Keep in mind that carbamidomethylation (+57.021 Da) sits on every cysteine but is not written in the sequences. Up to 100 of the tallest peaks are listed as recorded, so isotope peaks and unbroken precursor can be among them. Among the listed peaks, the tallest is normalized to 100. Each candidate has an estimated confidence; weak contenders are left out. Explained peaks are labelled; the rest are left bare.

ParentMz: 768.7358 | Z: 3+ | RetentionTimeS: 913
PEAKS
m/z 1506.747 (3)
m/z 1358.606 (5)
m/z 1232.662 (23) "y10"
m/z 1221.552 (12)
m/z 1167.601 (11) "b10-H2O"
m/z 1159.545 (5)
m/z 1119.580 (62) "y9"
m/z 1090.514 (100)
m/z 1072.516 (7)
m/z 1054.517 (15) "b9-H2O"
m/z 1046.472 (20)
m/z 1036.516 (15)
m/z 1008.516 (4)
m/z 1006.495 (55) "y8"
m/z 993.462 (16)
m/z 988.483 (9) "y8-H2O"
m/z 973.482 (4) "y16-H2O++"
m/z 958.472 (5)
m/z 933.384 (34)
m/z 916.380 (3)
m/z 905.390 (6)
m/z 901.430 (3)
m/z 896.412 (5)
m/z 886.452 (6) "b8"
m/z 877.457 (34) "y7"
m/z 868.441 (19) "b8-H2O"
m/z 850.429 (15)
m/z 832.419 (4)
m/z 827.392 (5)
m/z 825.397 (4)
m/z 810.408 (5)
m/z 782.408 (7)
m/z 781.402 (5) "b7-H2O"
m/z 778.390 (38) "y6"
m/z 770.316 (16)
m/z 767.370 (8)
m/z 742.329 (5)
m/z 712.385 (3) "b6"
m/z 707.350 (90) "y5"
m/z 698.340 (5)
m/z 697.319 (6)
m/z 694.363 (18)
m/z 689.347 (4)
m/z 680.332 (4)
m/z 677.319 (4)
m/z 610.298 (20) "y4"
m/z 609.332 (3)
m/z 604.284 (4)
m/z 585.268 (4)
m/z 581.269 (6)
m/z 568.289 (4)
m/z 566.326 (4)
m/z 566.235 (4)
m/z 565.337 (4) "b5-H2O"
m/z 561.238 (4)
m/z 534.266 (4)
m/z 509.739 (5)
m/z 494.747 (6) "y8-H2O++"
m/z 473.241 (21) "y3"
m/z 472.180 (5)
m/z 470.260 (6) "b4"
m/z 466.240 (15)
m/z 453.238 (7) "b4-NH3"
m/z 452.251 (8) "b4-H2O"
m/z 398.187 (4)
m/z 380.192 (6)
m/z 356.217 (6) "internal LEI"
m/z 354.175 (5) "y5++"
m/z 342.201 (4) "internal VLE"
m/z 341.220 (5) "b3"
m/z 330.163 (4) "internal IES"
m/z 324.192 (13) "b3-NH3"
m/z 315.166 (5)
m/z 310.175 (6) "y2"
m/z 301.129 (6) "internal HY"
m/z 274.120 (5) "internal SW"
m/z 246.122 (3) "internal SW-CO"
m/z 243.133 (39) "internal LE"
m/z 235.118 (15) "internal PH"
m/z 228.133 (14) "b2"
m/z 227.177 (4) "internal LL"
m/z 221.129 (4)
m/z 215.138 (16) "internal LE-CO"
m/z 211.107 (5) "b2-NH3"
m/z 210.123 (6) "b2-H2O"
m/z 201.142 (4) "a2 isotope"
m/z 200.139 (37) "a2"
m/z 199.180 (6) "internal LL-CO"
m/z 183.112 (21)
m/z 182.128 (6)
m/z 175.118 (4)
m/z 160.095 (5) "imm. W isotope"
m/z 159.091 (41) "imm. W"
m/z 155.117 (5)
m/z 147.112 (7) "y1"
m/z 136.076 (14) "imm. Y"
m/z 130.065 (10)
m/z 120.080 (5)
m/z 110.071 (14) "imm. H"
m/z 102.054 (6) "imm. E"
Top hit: QVLEIESSWLLEVAPHYYK, confident
PTMs: none | Elemental formula: C109H162N24O31 | Theoretical neutral mass: 2303.1838 Da | Explained intensity: 60% | Backbone bonds with an ion: 15 of 18 | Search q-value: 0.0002 | Measured neutral mass: 2303.186 Da | Residues whose order the peaks leave open: Q1-V2, I5-E6

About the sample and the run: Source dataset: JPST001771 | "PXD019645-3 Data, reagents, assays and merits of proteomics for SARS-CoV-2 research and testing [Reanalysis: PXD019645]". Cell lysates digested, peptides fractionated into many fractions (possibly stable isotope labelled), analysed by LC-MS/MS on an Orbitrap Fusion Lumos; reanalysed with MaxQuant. Conditions of this sample: material: cells. The proteins were cleaved with trypsin. Tandem mass spectra were obtained on Orbitrap Fusion Lumos.